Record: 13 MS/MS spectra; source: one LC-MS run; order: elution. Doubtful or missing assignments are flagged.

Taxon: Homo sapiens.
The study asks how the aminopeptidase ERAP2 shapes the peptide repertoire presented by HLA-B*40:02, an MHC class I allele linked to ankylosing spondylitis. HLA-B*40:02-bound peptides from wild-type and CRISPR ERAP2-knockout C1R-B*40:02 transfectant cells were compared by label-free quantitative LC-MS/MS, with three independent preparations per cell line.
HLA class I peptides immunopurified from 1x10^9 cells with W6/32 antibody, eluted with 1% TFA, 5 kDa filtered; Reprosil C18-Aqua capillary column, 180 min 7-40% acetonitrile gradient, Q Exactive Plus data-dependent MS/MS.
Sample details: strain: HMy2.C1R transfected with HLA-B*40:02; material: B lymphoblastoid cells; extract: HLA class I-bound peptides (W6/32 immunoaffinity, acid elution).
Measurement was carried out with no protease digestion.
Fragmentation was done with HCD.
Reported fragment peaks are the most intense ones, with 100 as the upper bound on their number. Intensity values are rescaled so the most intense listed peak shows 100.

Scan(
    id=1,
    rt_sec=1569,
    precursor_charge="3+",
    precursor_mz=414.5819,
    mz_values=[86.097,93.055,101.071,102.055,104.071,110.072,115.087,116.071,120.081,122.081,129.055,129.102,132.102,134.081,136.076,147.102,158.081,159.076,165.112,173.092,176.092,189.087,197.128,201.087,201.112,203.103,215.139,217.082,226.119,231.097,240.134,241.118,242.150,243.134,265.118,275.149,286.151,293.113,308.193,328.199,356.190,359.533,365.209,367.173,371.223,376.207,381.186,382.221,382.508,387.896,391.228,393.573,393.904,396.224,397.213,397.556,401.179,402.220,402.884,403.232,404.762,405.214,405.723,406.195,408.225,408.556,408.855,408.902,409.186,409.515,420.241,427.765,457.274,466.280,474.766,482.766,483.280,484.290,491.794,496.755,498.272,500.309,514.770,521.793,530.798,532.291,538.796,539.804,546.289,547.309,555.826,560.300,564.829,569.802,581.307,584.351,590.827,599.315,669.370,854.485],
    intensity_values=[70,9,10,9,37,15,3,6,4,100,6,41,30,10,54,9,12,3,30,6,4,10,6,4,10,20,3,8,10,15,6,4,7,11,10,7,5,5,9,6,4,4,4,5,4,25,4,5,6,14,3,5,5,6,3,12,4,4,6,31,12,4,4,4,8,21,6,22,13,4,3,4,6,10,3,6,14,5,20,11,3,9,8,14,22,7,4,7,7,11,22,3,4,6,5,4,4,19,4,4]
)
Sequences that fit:
  KEAKQRLQQL: 98%
Mods: none; Theoretical neutral mass: 1240.7252 Da; Mass error: -1.0 ppm; Matched intensity: 21%; Protein's organism: Homo sapiens; Observed mass: 1240.724 Da
Fragment matches: 86.097 immonium L/I, 101.071 immonium Q, 102.055 immonium E, 132.102 y_1, 240.134 b_2-H2O, 241.118 b_2-NH3, 242.150 y_2-H2O, 243.134 y_2-NH3, 328.199 internal-AKQ, 371.223 b_6++, 427.765 b_7++, 457.274 b_4, 483.280 b_8-NH3++, 484.290 y_8-NH3++, 491.794 b_8++, 547.309 b_9-NH3++, 555.826 b_9++

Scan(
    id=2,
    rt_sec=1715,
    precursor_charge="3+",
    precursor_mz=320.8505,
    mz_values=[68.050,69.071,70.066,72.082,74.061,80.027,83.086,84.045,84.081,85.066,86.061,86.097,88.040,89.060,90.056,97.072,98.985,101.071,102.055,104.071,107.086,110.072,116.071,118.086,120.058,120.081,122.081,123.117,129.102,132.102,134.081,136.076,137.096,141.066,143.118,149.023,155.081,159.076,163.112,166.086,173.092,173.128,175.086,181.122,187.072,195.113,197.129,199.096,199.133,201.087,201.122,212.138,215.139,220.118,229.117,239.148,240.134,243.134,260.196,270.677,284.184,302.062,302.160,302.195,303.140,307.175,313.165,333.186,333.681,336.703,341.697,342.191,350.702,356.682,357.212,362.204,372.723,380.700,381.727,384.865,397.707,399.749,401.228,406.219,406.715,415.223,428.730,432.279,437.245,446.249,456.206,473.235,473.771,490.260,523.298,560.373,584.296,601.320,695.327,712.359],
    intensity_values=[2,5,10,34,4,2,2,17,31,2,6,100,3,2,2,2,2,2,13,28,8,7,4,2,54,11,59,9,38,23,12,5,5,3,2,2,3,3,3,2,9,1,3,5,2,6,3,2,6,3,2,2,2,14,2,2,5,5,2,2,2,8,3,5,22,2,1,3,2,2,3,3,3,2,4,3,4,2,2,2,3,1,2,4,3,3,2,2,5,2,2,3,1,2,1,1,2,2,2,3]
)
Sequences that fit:
  KESQKVEL: 95%
Mods: none; Theoretical neutral mass: 959.5288 Da; Mass error: +0.9 ppm; Matched intensity: 38%; Protein's organism: Homo sapiens; Observed mass: 959.530 Da
Fragment matches: 72.082 immonium V, 84.045 immonium E-H2O, 84.081 immonium K-NH3, 86.097 immonium L/I, 101.071 immonium Q, 102.055 immonium E, 132.102 y_1, 173.092 b_3++, 240.134 b_2-H2O, 243.134 y_2-H2O, 341.697 b_6-H2O++, 342.191 b_6-NH3++, 350.702 b_6++, 357.212 internal-KVE, 406.219 b_7-H2O++, 406.715 b_7-NH3++, 415.223 b_7++, 456.206 b_4-NH3, 473.235 b_4, 584.296 b_5-NH3, 601.320 b_5

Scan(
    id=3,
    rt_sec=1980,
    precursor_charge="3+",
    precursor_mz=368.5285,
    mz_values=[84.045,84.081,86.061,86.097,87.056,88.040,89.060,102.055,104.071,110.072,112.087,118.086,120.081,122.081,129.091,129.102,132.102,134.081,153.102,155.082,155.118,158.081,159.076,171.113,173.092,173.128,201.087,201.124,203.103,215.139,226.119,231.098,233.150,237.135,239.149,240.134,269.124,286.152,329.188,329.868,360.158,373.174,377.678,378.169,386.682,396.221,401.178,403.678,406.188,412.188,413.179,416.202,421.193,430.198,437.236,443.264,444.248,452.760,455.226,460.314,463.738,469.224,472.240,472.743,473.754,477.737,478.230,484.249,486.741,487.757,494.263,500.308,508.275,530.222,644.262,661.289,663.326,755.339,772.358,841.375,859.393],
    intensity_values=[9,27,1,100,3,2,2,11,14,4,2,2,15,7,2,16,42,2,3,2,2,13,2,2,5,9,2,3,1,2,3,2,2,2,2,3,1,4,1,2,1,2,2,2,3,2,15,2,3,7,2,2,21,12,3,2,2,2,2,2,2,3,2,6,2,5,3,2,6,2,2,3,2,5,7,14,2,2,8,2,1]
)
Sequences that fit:
  REDENKSIL: 99%
Mods: none; Theoretical neutral mass: 1102.5619 Da; Mass error: +1.6 ppm; Matched intensity: 62%; Protein's organism: Homo sapiens; Observed mass: 1102.564 Da
Fragment matches: 84.045 immonium E-H2O, 84.081 immonium K-NH3, 86.097 immonium L/I, 87.056 immonium N, 88.040 immonium D, 102.055 immonium E, 112.087 immonium R-NH3, 132.102 y_1, 173.128 internal-SI-CO, 201.124 internal-SI, 269.124 b_2-NH3, 286.152 b_2, 377.678 b_6-H2O++, 378.169 b_6-NH3++, 386.682 b_6++, 401.178 b_3, 421.193 b_7-H2O++, 430.198 b_7++, 443.264 internal-NKSI, 460.314 y_4, 477.737 b_8-H2O++, 478.230 b_8-NH3++, 486.741 b_8++, 530.222 b_4, 644.262 b_5, 755.339 b_6-NH3, 772.358 b_6, 841.375 b_7-H2O, 859.393 b_7

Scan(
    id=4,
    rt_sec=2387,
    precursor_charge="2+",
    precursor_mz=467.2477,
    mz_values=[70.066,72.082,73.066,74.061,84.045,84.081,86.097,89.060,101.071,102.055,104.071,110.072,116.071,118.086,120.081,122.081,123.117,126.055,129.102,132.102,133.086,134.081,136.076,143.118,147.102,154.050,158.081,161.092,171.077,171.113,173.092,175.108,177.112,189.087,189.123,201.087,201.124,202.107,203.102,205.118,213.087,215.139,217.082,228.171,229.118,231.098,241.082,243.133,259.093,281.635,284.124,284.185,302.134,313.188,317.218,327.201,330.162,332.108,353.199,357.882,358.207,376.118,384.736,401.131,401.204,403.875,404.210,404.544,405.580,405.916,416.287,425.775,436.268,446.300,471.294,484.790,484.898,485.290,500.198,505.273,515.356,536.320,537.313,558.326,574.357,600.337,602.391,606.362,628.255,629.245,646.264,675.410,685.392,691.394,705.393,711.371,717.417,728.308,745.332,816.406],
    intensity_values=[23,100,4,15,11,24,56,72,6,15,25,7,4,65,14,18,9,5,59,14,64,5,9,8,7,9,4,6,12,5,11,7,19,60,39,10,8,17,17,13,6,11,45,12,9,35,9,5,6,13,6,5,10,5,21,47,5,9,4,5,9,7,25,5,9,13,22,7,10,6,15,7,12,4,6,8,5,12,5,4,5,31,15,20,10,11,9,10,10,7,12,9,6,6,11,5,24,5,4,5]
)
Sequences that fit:
  SEDSVVKAV: 99%
Mods: none; Theoretical neutral mass: 932.4815 Da; Mass error: -0.7 ppm; Matched intensity: 31%; Protein's organism: Homo sapiens; Observed mass: 932.481 Da
Fragment matches: 72.082 immonium V, 84.045 immonium E-H2O, 84.081 immonium K-NH3, 102.055 immonium E, 118.086 y_1, 171.113 y_2-H2O, 189.087 a_2, 189.123 y_2, 217.082 b_2, 284.124 internal-DSV-H2O, 302.134 internal-DSV, 317.218 y_3, 332.108 b_3, 401.131 b_4-H2O, 401.204 internal-DSVV, 416.287 y_4, 500.198 b_5-H2O, 515.356 y_5, 602.391 y_6, 717.417 y_7, 816.406 b_8

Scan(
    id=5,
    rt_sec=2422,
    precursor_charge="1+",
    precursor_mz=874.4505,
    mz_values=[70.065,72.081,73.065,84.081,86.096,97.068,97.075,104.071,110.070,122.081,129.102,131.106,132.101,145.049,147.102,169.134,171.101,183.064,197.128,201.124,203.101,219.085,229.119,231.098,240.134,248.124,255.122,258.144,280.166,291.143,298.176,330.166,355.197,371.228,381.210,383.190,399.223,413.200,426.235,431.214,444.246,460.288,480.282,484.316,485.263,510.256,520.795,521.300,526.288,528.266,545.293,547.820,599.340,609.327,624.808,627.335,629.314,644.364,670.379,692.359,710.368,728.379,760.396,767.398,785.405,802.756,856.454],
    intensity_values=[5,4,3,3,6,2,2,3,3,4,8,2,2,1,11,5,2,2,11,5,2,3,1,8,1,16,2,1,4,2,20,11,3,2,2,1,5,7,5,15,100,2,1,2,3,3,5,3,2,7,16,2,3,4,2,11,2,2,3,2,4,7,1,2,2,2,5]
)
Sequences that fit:
  TEVTPVTGA: 99%
Mods: none; Theoretical neutral mass: 873.4444 Da; Mass error: -1.3 ppm; Matched intensity: 74%; Protein's organism: Homo sapiens; Observed mass: 873.443 Da
Fragment matches: 70.065 immonium P, 72.081 immonium V, 169.134 internal-PV-CO, 197.128 internal-PV, 201.124 internal-VT, 203.101 a_2, 229.119 internal-EV, 231.098 b_2, 240.134 internal-VTG-H2O, 248.124 y_3, 258.144 internal-VTG, 280.166 internal-VTP-H2O, 298.176 internal-VTP, 330.166 b_3, 355.197 internal-PVTG, 399.223 internal-TPVT, 413.200 b_4-H2O, 426.235 y_5-H2O, 431.214 b_4, 444.246 y_5, 510.256 b_5-H2O, 528.266 b_5, 545.293 y_6, 599.340 a_6, 609.327 b_6-H2O, 627.335 b_6, 644.364 y_7, 710.368 b_7-H2O, 728.379 b_7, 767.398 b_8-H2O, 785.405 b_8

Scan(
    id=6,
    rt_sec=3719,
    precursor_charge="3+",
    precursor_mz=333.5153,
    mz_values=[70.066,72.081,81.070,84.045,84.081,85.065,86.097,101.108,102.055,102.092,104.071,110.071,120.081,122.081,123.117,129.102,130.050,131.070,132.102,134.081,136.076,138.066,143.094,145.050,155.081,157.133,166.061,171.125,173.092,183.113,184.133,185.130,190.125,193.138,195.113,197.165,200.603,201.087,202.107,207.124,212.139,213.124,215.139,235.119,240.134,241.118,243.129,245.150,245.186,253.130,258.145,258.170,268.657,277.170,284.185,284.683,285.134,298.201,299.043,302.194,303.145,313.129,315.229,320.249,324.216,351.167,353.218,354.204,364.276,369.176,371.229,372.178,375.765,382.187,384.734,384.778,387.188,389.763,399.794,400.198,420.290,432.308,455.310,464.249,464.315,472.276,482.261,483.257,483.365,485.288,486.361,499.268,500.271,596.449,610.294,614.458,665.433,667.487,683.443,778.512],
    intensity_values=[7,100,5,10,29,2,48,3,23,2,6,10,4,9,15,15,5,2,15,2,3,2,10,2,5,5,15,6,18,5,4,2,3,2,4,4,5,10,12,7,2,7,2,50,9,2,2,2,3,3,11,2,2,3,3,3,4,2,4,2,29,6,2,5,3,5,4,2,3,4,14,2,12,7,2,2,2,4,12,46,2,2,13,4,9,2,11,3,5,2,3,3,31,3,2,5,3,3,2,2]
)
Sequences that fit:
  KELEVPHF: 99%
Mods: none; Theoretical neutral mass: 997.5233 Da; Mass error: +0.8 ppm; Matched intensity: 57%; Protein's organism: Homo sapiens; Observed mass: 997.524 Da
Fragment matches: 70.066 immonium P, 72.081 immonium V, 84.045 immonium E-H2O, 84.081 immonium K-NH3, 86.097 immonium L/I, 101.108 a_1, 102.055 immonium E, 110.071 immonium H, 120.081 immonium F, 200.603 y_3++, 207.124 internal-PH-CO, 235.119 internal-PH, 240.134 b_2-H2O, 241.118 b_2-NH3, 258.145 b_2, 285.134 y_2-H2O, 303.145 y_2, 353.218 b_3-H2O, 354.204 b_3-NH3, 371.229 b_3, 372.178 internal-ELE, 382.187 y_3-H2O, 400.198 y_3, 472.276 a_4, 482.261 b_4-H2O, 499.268 y_4, 500.271 b_4, 610.294 y_5-H2O

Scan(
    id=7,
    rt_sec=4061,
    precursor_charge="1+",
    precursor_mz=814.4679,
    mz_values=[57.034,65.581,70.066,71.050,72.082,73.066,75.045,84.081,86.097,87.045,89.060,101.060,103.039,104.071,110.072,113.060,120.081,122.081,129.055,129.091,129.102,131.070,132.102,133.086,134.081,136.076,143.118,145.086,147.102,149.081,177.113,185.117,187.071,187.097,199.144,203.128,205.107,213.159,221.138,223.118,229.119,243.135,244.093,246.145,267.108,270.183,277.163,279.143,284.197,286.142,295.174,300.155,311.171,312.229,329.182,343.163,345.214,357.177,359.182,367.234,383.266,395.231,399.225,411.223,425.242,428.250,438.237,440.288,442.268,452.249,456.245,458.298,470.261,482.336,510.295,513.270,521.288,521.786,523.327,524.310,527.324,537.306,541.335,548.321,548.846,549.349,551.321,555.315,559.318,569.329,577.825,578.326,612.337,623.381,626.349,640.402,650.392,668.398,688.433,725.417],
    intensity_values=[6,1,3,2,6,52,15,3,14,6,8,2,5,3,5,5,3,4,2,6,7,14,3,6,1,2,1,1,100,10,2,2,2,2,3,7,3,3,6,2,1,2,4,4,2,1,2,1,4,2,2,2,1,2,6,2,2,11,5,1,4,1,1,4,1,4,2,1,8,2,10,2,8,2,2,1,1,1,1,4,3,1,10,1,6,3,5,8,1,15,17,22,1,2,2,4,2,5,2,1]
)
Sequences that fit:
  GEGIIVVGA: 75%
  LDAGLVVQ: 10%
Another sequence also explains some of the peaks.
Observed mass: 813.461 Da
Fragment matches under the best match: 72.082 immonium V, 86.097 immonium L/I, 187.071 b_2, 244.093 b_3, 246.145 y_3, 329.182 a_4, 345.214 y_4, 357.177 b_4, 442.268 a_5, 452.249 b_5-H2O, 458.298 y_5, 470.261 b_5, 541.335 a_6, 551.321 b_6-H2O, 569.329 b_6, 640.402 a_7, 650.392 b_7-H2O, 668.398 b_7, 725.417 b_8

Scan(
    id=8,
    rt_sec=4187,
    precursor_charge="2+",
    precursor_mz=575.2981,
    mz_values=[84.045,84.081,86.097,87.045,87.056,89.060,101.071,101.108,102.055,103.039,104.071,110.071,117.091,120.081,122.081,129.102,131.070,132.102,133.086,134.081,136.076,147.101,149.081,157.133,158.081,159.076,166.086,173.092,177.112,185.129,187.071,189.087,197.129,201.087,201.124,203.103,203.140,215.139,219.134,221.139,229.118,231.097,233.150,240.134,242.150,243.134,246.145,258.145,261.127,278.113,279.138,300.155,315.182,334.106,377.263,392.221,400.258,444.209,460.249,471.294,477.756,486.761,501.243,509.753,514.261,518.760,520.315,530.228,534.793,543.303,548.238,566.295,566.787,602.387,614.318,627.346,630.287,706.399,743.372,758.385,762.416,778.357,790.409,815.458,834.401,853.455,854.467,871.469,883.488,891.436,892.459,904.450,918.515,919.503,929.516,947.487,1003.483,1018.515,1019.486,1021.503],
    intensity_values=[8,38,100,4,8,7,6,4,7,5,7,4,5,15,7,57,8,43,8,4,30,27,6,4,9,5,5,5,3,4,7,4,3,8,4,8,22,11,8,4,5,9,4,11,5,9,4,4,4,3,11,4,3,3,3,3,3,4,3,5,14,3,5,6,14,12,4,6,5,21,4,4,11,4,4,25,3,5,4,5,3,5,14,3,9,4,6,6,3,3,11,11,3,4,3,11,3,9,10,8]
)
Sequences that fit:
  KEGEWKIM(+15.99)L: 90%
Mods: oxidation on M8; Theoretical neutral mass: 1148.5900 Da; Mass error: -7.2 ppm; Matched intensity: 38%; Protein's organism: Homo sapiens; Observed mass: 1148.582 Da
Fragment matches: 84.045 immonium E-H2O, 84.081 immonium K-NH3, 86.097 immonium L/I, 101.108 a_1, 102.055 immonium E, 132.102 y_1, 215.139 y_2-CH4SO, 240.134 b_2-H2O, 258.145 b_2, 261.127 y_2-H2O, 279.138 y_2, 392.221 y_3, 444.209 b_4, 501.243 b_8-NH3++, 509.753 b_8++, 520.315 y_4, 543.303 parent-CH4SO++, 566.295 parent-H2O++, 566.787 parent-NH3++, 630.287 b_5, 706.399 y_5, 758.385 b_6, 853.455 b_7-H2O, 871.469 b_7, 892.459 y_7, 1003.483 y_8-H2O, 1021.503 y_8
Apparently also in the isolation window: GEM(+15.99)TLKSALAL (2+, m/z 575.31): 187.071 b_2, 203.140 y_2, 334.106 b_3, 548.238 b_5, 602.387 y_6, 834.401 b_8, 947.487 b_9

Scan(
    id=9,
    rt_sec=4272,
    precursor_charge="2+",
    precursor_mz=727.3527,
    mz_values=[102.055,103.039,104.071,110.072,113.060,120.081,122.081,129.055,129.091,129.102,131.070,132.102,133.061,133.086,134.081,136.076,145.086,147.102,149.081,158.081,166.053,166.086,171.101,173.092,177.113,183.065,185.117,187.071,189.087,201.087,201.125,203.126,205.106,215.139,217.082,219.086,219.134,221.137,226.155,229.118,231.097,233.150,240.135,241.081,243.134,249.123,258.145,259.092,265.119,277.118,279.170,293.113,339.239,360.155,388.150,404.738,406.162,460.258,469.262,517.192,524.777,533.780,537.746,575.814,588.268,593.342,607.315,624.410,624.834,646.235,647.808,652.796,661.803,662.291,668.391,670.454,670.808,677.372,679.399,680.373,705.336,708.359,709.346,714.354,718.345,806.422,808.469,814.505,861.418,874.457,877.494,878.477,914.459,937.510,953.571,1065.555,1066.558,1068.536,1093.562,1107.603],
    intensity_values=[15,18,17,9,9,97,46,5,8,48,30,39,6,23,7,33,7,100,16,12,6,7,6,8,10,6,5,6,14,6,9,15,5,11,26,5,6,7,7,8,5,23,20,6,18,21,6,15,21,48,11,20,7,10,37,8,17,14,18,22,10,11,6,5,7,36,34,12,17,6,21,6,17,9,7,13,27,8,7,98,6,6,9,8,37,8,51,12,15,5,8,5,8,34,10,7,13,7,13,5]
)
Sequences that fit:
  (-17.03)-QEFEEKSGRTFL: 99%
Mods: cyclisation to pyroglutamate on the N-terminus; Theoretical neutral mass: 1452.6885 Da; Mass error: +1.6 ppm; Matched intensity: 39%; Protein's organism: Homo sapiens; Observed mass: 1452.691 Da
Fragment matches: 102.055 immonium E, 120.081 immonium F, 132.102 y_1, 241.081 b_2, 279.170 y_2, 360.155 a_3, 388.150 b_3, 404.738 y_7++, 406.162 internal-EFE, 460.258 y_8-H2O++, 469.262 y_8++, 517.192 b_4, 524.777 y_9-H2O++, 533.780 y_9++, 537.746 b_9++, 588.268 b_10++, 593.342 y_5, 607.315 y_10++, 646.235 b_5, 652.796 b_11-H2O++, 661.803 b_11++, 680.373 y_6, 718.345 parent-H2O++, 808.469 y_7, 937.510 y_8, 1066.558 y_9

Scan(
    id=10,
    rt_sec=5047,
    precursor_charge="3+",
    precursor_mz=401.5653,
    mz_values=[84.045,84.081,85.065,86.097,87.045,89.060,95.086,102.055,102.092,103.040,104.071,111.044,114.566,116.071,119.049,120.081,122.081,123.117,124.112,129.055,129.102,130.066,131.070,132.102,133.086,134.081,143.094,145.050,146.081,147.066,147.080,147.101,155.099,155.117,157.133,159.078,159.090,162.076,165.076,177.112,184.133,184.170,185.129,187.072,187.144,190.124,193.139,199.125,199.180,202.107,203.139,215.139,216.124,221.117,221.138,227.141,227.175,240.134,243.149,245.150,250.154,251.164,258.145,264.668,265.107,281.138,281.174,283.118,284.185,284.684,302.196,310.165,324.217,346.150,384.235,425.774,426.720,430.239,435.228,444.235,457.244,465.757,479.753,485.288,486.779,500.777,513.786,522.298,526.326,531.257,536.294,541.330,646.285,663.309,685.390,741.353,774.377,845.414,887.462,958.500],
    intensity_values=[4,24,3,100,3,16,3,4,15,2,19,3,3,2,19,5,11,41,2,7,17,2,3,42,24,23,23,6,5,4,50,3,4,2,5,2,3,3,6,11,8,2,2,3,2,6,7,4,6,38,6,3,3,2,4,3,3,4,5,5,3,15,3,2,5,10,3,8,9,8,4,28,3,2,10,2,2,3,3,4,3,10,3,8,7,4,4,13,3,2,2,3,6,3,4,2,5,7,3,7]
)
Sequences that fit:
  KESWDKILAL: 99%
Mods: none; Theoretical neutral mass: 1201.6707 Da; Mass error: +2.8 ppm; Matched intensity: 26%; Protein's organism: Homo sapiens; Observed mass: 1201.674 Da
Fragment matches: 84.045 immonium E-H2O, 84.081 immonium K-NH3, 86.097 immonium L/I, 102.055 immonium E, 132.102 y_1, 159.090 immonium W, 185.129 y_2-H2O, 203.139 y_2, 240.134 b_2-H2O, 258.145 b_2, 435.228 b_7-H2O++, 444.235 b_7++, 500.777 b_8++, 531.257 b_4, 536.294 b_9++, 646.285 b_5, 774.377 b_6, 887.462 b_7

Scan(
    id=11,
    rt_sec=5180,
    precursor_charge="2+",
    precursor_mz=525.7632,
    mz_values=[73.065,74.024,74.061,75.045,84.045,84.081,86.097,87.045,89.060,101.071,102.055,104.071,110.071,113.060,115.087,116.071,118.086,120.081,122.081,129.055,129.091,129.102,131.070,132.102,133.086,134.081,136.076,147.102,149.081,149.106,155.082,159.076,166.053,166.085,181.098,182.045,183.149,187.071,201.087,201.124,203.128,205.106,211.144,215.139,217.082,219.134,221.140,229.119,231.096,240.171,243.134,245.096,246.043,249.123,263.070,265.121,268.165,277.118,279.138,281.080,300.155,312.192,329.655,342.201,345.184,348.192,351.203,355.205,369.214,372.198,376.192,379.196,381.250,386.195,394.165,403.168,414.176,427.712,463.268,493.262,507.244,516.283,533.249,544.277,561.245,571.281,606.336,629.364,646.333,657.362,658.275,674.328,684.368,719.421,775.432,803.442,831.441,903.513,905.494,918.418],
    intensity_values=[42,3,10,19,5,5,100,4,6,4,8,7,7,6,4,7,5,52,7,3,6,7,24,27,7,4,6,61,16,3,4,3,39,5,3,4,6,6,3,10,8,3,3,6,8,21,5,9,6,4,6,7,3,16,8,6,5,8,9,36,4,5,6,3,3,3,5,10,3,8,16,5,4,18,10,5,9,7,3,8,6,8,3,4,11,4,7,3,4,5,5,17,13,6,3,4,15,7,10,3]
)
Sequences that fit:
  FEGPILLDM(+15.99): 98%
Mods: oxidation on M9; Theoretical neutral mass: 1049.5103 Da; Mass error: +1.4 ppm; Matched intensity: 33%; Protein's organism: Homo sapiens; Observed mass: 1049.512 Da
Fragment matches: 84.045 immonium E-H2O, 86.097 immonium L/I, 102.055 immonium E, 120.081 immonium F, 166.053 y_1, 217.082 y_2-CH4SO, 249.123 a_2, 263.070 y_2-H2O, 268.165 internal-GPI, 277.118 b_2, 281.080 y_2, 342.201 internal-LLD, 381.250 internal-GPIL, 394.165 y_3, 507.244 y_4, 516.283 a_5, 544.277 b_5, 629.364 a_6, 657.362 b_6
Apparently also in the isolation window: FEHFLPM(+15.99)L (2+, m/z 525.26): 132.102 y_1, 279.138 y_2, 376.192 y_3, 414.176 b_3, 561.245 b_4, 674.328 b_5, 918.418 b_7

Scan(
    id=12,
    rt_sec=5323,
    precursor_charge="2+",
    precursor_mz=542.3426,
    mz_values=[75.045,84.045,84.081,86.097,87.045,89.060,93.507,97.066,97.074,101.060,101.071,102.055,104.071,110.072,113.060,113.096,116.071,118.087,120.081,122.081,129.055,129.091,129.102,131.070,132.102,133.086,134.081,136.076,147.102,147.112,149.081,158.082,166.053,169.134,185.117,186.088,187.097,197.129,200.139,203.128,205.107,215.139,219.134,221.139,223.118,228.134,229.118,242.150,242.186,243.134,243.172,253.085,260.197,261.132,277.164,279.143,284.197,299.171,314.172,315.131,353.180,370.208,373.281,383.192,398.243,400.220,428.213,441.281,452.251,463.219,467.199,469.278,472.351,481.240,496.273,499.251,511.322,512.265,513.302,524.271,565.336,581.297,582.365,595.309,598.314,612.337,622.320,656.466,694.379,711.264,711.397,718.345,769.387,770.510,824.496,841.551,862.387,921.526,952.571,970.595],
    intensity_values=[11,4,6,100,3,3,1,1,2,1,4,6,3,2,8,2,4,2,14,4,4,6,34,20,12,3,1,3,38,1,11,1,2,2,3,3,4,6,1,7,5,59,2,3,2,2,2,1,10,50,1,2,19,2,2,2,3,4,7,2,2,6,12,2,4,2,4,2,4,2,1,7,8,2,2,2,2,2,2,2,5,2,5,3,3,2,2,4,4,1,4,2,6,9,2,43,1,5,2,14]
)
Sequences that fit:
  LEANLAVLKL: 99%
Mods: none; Theoretical neutral mass: 1082.6699 Da; Mass error: +0.6 ppm; Matched intensity: 58%; Protein's organism: Homo sapiens; Observed mass: 1082.671 Da
Fragment matches: 84.045 immonium E-H2O, 84.081 immonium K-NH3, 86.097 immonium L/I, 102.055 immonium E, 132.102 y_1, 186.088 internal-AN, 200.139 internal-NL-CO, 215.139 a_2, 228.134 internal-NL, 242.186 y_2-H2O, 243.134 b_2, 243.172 y_2-NH3, 260.197 y_2, 284.197 internal-LAV, 299.171 internal-ANL, 314.172 b_3, 315.131 internal-EAN, 370.208 internal-ANLA, 373.281 y_3, 398.243 internal-NLAV, 400.220 a_4, 428.213 b_4, 472.351 y_4, 524.271 b_5-NH3, 595.309 b_6-NH3, 612.337 b_6, 656.466 y_6, 694.379 b_7-NH3, 711.397 b_7, 770.510 y_7, 824.496 b_8, 841.551 y_8, 970.595 y_9

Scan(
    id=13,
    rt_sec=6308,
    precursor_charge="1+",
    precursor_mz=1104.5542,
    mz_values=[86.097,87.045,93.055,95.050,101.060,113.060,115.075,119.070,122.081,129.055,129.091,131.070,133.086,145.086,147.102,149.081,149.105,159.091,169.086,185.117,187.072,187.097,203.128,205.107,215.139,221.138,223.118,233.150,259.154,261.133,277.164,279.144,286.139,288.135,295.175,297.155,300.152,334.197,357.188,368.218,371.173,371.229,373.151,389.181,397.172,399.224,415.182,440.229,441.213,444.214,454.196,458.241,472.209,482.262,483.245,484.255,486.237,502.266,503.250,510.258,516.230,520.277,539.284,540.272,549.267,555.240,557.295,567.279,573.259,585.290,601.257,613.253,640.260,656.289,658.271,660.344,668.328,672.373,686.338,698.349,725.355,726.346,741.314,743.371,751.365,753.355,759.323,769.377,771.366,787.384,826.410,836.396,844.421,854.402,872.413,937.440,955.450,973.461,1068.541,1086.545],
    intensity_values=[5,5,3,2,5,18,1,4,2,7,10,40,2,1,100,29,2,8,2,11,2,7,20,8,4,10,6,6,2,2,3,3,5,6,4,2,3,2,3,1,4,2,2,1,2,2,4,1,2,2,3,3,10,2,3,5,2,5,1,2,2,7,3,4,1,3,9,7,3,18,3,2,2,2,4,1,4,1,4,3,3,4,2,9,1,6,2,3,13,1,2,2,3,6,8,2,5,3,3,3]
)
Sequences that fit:
  GELDGLWTTI: 99%
Mods: none; Theoretical neutral mass: 1103.5499 Da; Mass error: -2.7 ppm; Matched intensity: 29%; Observed mass: 1103.547 Da
Fragment matches: 86.097 immonium L/I, 159.091 immonium W, 187.072 b_2, 215.139 y_2-H2O, 233.150 y_2, 286.139 internal-LDG, 300.152 b_3, 334.197 y_3, 371.173 internal-WTT-H2O, 389.181 internal-WTT, 399.224 internal-LDGL, 415.182 b_4, 454.196 b_5-H2O, 458.241 internal-GLWT, 472.209 b_5, 502.266 y_4-H2O, 520.277 y_4, 557.295 a_6, 567.279 b_6-H2O, 585.290 b_6, 672.373 y_6-H2O, 743.371 a_7, 753.355 b_7-H2O, 771.366 b_7, 844.421 a_8, 854.402 b_8-H2O, 872.413 b_8, 955.450 b_9-H2O, 973.461 b_9, 1086.545 parent-H2O